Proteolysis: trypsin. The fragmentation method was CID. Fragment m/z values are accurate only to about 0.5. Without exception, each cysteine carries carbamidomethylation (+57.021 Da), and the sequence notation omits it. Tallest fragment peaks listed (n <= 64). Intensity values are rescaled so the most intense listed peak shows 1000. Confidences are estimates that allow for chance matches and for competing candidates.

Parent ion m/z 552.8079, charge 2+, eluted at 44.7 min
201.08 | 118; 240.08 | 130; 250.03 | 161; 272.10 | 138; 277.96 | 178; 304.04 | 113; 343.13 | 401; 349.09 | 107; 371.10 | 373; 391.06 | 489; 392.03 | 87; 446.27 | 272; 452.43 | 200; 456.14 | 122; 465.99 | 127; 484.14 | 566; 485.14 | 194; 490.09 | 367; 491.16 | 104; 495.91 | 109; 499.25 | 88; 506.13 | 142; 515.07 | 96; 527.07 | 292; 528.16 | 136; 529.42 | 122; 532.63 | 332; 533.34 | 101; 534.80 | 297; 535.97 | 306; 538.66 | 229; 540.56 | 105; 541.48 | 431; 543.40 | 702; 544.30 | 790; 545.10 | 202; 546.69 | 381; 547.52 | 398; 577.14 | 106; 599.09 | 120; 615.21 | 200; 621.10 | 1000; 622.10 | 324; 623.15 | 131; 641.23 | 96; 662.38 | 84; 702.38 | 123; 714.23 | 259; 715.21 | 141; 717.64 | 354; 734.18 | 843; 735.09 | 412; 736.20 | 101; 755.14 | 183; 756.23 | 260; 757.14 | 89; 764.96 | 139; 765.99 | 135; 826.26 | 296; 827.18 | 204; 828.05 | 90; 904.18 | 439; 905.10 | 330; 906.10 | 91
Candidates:
#1 VTGLIMVSER	0.99
Formula: C47H85N13O15S
Theoretical neutral mass: 1103.6009 Da
Error: +0.3 ppm
Share of listed intensity explained: 42%
Neutral mass: 1103.601 Da
Ions assigned: b2 at 201.08 | y2 at 304.04 | b4 at 371.10 | y3 at 391.06 | y3 isotope at 392.03 | b5 at 484.14 | b5 isotope at 485.14 | y4 at 490.09 | y4 isotope at 491.16 | precursor-18^2+ at 543.40 | b6 at 615.21 | y5 at 621.10 | y5 isotope at 622.10 | b7 at 714.23 | b7 isotope at 715.21 | y6 at 734.18 | y6 isotope at 735.09 | y8 at 904.18